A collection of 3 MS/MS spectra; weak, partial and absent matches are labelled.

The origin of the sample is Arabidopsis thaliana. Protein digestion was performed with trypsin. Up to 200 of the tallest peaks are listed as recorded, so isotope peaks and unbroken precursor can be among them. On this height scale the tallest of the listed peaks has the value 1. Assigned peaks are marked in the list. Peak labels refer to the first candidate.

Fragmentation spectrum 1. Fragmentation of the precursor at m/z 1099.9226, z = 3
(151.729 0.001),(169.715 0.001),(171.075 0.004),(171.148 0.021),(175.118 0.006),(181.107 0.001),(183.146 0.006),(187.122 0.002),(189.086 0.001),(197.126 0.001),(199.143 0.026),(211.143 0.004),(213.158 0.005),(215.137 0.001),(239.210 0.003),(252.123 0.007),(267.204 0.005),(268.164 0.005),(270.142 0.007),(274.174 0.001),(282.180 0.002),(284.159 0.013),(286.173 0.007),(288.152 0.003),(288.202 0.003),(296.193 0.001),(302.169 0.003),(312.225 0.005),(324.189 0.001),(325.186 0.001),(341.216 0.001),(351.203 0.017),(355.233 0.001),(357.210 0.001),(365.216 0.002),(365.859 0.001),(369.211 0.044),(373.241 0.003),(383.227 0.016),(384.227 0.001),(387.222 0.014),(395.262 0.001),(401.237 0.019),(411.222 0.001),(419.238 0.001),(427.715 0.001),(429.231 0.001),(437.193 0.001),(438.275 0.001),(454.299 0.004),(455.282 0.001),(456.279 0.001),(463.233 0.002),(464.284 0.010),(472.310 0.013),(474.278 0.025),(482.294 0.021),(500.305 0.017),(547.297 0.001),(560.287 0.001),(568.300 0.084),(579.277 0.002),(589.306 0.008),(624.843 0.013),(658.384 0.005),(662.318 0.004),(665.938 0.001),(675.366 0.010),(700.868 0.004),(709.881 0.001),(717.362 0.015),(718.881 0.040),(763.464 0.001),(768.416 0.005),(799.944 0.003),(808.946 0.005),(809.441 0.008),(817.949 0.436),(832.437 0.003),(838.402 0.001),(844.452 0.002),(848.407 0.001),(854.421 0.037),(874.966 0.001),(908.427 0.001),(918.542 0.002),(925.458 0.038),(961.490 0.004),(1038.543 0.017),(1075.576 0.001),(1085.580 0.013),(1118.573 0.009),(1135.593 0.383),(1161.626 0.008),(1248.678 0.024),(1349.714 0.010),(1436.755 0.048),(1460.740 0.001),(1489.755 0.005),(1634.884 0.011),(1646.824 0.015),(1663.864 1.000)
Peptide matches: no peptide assigned

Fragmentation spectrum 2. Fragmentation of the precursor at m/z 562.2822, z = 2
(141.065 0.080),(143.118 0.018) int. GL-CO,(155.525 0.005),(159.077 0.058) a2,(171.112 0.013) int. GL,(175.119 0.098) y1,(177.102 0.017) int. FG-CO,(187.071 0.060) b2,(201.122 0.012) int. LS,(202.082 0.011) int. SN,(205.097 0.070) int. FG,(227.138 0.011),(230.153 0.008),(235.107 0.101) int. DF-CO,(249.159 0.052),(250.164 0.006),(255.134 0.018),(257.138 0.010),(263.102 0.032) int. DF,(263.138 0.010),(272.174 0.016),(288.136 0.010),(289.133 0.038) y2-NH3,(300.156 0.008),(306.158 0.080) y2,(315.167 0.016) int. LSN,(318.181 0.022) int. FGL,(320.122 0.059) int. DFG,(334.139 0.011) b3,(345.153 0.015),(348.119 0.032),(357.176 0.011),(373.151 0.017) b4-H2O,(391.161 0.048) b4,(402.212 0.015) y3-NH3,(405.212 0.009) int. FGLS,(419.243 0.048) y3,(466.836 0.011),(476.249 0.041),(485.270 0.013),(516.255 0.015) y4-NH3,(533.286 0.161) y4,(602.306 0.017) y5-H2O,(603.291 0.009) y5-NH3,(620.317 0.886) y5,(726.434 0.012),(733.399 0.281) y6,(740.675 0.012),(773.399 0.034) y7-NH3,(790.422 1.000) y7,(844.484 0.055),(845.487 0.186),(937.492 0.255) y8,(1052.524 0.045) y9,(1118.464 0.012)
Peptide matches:
  ADFGLSNIMR, probability 99%

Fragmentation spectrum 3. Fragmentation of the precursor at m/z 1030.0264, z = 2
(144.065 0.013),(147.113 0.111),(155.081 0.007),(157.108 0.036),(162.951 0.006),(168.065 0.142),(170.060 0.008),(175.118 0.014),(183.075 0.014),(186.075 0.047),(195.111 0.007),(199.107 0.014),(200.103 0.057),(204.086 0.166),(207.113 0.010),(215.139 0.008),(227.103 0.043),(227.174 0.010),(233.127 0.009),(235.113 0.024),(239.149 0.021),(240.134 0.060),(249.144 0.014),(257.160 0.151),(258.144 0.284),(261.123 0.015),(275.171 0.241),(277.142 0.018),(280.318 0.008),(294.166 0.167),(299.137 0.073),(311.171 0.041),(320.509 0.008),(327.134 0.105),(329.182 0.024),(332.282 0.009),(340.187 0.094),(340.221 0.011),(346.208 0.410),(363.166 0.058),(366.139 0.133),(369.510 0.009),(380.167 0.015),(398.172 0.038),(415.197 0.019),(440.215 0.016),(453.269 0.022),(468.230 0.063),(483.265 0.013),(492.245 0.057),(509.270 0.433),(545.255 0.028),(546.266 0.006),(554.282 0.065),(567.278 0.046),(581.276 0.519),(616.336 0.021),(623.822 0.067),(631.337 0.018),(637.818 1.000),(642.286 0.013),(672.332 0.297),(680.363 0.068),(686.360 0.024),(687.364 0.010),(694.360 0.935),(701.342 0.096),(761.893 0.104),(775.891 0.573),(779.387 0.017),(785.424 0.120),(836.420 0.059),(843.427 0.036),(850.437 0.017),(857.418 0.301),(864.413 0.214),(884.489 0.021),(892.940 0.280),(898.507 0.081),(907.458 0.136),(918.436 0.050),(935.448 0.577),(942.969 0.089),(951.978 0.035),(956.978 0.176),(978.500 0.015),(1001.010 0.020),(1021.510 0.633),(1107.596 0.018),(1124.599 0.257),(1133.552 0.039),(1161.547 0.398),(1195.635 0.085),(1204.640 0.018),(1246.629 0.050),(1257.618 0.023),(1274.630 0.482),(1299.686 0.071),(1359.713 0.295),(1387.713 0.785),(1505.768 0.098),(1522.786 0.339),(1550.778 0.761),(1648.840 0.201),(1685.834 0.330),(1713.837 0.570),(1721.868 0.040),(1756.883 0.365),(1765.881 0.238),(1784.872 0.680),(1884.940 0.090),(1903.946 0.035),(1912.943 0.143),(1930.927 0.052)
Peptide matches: no reliable match